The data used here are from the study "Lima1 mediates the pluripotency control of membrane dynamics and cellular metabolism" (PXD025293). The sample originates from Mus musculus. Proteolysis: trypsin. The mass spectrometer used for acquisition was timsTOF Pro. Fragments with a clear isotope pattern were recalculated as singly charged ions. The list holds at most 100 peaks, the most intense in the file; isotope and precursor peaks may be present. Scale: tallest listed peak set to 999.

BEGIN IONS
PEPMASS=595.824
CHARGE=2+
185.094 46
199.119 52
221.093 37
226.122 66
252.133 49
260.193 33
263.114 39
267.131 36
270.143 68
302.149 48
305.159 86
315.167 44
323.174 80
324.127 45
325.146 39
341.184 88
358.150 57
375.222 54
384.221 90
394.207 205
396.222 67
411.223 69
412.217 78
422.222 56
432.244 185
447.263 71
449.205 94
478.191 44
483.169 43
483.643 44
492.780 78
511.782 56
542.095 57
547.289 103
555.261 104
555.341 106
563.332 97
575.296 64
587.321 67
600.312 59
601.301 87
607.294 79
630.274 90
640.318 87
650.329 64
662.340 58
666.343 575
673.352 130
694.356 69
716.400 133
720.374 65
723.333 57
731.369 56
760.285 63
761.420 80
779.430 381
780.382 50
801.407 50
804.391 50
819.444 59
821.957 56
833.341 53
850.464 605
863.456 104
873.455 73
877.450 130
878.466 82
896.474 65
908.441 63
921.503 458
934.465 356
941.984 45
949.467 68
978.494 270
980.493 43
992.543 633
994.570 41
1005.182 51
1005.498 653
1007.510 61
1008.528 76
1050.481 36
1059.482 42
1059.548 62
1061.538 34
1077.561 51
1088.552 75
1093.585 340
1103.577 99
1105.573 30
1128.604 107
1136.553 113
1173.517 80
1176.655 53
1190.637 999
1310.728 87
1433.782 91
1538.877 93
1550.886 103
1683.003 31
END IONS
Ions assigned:
- precursor, 1190.637
- y_10, 992.543
- y_8, 850.464
- y_6, 666.343
- y_9, 921.503
- y_7, 779.430
- y_11, 1093.585
- b_5-H2O, 394.207
- y_4, 432.244
- internal-YGLD, 449.205
- a_5, 384.221
- b_4, 341.184
- y_7-H2O, 761.420
- b_4-H2O, 323.174
- b_5, 412.217
- b_3, 270.143
- y_3, 375.222
- b_3-H2O, 252.133
- internal-TAAA, 315.167
Proposed peptide: PTAAAIAYGLDK [fair]; alternatively PTAAALAYGLDK [speculative]
Leucine and isoleucine cannot be told apart here.
Measured neutral mass: 1189.633 Da